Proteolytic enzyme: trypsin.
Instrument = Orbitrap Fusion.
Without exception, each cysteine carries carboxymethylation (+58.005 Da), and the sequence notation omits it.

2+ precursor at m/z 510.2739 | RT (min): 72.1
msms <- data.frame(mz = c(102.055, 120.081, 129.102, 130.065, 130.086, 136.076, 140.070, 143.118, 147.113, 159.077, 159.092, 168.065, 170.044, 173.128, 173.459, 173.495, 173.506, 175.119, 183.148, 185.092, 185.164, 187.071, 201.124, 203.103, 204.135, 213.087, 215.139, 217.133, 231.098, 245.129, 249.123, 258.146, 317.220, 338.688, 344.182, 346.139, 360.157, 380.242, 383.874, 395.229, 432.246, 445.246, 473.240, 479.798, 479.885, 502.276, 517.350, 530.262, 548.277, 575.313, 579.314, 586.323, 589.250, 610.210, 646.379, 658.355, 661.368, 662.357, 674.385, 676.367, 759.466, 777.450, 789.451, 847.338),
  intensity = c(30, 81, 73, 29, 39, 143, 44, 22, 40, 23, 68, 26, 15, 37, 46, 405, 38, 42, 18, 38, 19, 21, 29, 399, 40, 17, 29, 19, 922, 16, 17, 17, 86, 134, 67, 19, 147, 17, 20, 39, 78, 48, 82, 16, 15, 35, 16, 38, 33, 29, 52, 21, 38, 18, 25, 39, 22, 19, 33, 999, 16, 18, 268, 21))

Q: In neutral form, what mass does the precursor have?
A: 1018.533 Da, i.e. (m/z − 1.00728) × 2.

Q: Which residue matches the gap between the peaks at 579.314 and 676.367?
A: With a residue mass of 97.053, proline (P) matches the gap of 97.053.

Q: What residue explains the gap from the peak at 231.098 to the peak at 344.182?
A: The peaks are 113.084 apart, matching leucine or isoleucine (L/I) with residue mass 113.084.

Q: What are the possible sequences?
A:
1. TEIPFDLGK 0.99

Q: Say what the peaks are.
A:
y6	676.367
b2	231.098
a2	203.103
y7	789.451
int(PFD)	360.157
y6(2+)	338.688
y3	317.220
int(IPFD)	473.240
immonium F	120.081
y4	432.246
y1-18	129.102
b3	344.182
y5	579.314
y2	204.135
y1	147.113
y7(2+)	395.229
y1-17	130.086
y6-18	658.355
int(PFDLG)	530.262
immonium E	102.055
int(PF-28)	217.133
b2-18	213.087
int(PF)	245.129

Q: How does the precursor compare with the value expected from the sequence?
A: Expected m/z 510.2740; deviation -0.3 ppm.

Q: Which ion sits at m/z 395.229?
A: The annotation at m/z 395.229 is y7(2+), which stands for the last 7 residues (IPFDLGK), charge 2+.

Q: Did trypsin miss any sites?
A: No.

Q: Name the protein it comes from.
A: Myomesin-3 (MYOM3, A0A4X1VZ22), residues 636 to 644 (shared; other genes: 1).